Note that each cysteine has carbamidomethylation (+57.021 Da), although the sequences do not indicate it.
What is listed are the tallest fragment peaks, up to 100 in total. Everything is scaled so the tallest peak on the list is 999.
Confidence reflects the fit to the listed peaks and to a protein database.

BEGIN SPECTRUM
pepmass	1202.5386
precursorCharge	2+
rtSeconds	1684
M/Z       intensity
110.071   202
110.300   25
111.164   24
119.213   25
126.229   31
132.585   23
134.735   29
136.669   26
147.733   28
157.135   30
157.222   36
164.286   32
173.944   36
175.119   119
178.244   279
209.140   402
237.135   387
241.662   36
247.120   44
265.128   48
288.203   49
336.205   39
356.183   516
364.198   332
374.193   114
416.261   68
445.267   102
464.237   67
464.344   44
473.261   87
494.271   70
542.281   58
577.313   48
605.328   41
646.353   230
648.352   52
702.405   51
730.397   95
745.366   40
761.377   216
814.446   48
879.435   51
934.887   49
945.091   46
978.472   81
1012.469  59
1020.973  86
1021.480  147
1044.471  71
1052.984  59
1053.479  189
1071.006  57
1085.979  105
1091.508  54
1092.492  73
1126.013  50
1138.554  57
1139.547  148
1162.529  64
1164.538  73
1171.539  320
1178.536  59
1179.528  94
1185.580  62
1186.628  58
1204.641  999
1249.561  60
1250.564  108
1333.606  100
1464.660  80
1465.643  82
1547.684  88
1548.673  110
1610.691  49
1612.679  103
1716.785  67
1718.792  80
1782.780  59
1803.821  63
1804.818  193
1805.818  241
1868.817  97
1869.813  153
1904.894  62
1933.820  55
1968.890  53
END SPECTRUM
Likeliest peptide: HVHVSGLMM[+15.9949]M[+15.9949]ASNTDDTEQIR
Probability: 40%
Not ruled out: HVHVSGLM[+15.9949]MM[+15.9949]ASNTDDTEQIR (confidence 30%); HVHVSGLM[+15.9949]M[+15.9949]MASNTDDTEQIR (confidence 25%)
Precursor neutral mass: 2403.063 Da
Peak labels for the leading candidate: 110.071 -> imm. H, 175.119 -> y1, 209.140 -> a2, 237.135 -> b2, 288.203 -> y2, 336.205 -> int(VHV), 356.183 -> b3-H2O, 374.193 -> b3, 416.261 -> y3, 445.267 -> a4, 473.261 -> b4, 542.281 -> b5-H2O, 646.353 -> y5, 702.405 -> a7, 730.397 -> b7, 761.377 -> y6, 1091.508 -> b10-CH4SO, 1178.536 -> y10, 1249.561 -> y11

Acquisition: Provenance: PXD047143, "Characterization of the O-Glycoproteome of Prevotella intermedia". Sample species: Prevotella intermedia ATCC 25611 = DSM 20706. Conditions of this sample: strain: ATCC 25611. The enzyme used for digestion was trypsin. MS/MS on Orbitrap Fusion Lumos, fragmentation by HCD.